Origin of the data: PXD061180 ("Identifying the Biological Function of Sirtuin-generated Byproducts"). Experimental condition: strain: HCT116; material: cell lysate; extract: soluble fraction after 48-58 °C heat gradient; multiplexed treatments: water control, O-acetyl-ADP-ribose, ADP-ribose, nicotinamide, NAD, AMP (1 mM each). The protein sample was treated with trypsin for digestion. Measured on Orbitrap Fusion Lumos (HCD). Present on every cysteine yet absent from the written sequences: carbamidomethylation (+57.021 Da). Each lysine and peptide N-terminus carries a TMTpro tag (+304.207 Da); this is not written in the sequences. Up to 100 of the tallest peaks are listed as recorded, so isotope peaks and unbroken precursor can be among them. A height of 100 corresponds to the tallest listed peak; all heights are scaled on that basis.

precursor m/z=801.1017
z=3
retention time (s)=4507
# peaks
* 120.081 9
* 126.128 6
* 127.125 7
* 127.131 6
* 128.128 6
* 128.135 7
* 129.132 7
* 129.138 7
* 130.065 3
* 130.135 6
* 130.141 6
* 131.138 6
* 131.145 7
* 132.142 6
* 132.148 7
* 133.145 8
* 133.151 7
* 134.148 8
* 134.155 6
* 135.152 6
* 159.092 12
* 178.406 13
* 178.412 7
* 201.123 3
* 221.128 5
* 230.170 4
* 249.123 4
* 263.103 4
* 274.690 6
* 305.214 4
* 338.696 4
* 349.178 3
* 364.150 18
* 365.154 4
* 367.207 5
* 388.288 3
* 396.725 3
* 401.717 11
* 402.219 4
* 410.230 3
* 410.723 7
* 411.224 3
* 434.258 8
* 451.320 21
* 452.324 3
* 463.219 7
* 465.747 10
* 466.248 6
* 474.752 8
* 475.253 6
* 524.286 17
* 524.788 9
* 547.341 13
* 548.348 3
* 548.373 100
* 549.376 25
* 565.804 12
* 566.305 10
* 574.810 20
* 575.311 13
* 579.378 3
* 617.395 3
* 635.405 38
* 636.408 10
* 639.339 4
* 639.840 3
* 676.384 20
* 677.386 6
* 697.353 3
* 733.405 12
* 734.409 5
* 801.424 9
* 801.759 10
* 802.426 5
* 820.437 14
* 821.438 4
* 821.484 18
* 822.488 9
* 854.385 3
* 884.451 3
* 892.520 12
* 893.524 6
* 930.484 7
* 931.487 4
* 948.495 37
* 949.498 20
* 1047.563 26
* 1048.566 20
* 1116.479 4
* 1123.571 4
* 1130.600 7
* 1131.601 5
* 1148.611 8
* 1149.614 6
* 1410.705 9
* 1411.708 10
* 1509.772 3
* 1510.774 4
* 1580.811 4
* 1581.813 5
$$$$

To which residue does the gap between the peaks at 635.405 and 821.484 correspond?
The difference is 186.079, which corresponds to tryptophan (W), residue mass 186.079.

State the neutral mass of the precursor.
A neutral mass of 2400.283 Da follows from (m/z − 1.00728) × 3.

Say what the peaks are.
ion	m/z
imm(F)	120.081
reporter ion	126.128
reporter ion	127.125
reporter ion	127.131
reporter ion	128.128
reporter ion	128.135
reporter ion	129.132
reporter ion	129.138
reporter ion	130.135
reporter ion	130.141
reporter ion	131.138
reporter ion	131.145
reporter ion	132.142
reporter ion	132.148
reporter ion	133.145
reporter ion	133.151
reporter ion	134.148
reporter ion	134.155
reporter ion	135.152
imm(W)	159.092
internal VT	201.123
internal TF-CO	221.128
internal TF	249.123
internal FD	263.103
y2^2	274.690
whole tag	305.214
internal TFD	364.150
internal TFD+i	365.154
b1	434.258
y1	451.320
y1+i	452.324
internal VTFD	463.219
b2	547.341
b2+i	548.348
y2	548.373
y2+i	549.376
y3-H2O	617.395
y3	635.405
y3+i	636.408
b3	676.384
b3+i	677.386
b4	733.405
b4+i	734.409
b5	820.437
b5+i	821.438
y4	821.484
y4+i	822.488
y5	892.520
y5+i	893.524
b6-H2O	930.484
b6-H2O+i	931.487
b6	948.495
b6+i	949.498
b7	1047.563
b7+i	1048.566
b8-H2O	1130.600
b8-H2O+i	1131.601
b8	1148.611
b8+i	1149.614
b10	1410.705
b10+i	1411.708
b11	1509.772
b11+i	1510.774
b12	1580.811
b12+i	1581.813

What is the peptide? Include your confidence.
EIEGSQVTFDVAWSPK
Assignment confidence: near certain

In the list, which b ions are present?
b1, b2, b3, b4, b5, b6, b7, b8, b10, b11 and b12.

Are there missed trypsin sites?
None were missed.

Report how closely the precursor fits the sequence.
Expected m/z 801.1014; deviation +0.4 ppm.